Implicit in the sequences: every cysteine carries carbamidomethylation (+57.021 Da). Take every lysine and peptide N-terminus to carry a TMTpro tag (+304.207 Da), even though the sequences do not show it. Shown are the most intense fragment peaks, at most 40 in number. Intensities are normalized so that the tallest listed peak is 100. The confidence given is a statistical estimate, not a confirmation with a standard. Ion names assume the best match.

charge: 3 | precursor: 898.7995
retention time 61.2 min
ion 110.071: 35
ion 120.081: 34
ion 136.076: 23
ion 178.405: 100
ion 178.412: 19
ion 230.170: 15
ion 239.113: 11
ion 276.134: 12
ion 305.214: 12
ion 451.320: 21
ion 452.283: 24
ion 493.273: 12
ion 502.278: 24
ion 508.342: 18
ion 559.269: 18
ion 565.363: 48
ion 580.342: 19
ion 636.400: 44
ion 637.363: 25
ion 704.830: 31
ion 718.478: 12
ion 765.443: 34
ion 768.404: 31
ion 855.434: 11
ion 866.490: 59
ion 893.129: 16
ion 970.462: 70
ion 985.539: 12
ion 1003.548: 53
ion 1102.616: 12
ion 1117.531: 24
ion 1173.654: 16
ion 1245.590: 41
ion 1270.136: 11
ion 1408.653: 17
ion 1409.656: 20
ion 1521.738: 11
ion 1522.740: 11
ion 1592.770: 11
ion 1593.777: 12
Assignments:
- 451.320: y1 +K
- 508.342: y2 +G
- 565.363: y3 +G
- 636.400: y4 +A
- 765.443: y5 +E
- 866.490: y6 +T
- 1003.548: y7 +H
- 502.278: y7^2+
- 1102.616: y8 +V
- 1173.654: y9 +A
- 452.283: b1 +F
- 580.342: b2 +Q
- 637.363: b3 +G
- 768.404: b4 +M
- 855.434: b5 +S
- 970.462: b6 +D
- 1117.531: b7 +F
- 1245.590: b8 +Q
- 1408.653: b9 +Y
- 1521.738: b10 +L
- 1592.770: b11 +A
- 985.539: y7-18
- 493.273: y7-18^2+
- 893.129: prec-17^3+
- 239.113: internal HT
- 276.134: internal FQ
- 110.071: imm(H)
- 120.081: imm(F)
- 136.076: imm(Y)
- 305.214: cleaved tag
- 1409.656: b9 iso1
- 1522.740: b10 iso1
- 1593.777: b11 iso1
Putative peptide: FQGMSDFQYLAVHTEAGGK (99%)
Matched intensity: 80% | Cleavages seen: 18 of 18 | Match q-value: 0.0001 | Source protein: General transcription factor 3C polypeptide 5 (GTF3C5, Q9Y5Q8) | Organism: Homo sapiens | Precursor neutral mass: 2693.377 Da

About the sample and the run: organism=Homo sapiens. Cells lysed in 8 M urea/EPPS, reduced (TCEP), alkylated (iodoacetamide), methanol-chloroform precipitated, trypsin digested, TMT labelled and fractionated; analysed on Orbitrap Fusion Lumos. Peptides were generated by digestion with trypsin. Mass spectrometer Orbitrap Fusion Lumos, fragmentation HCD.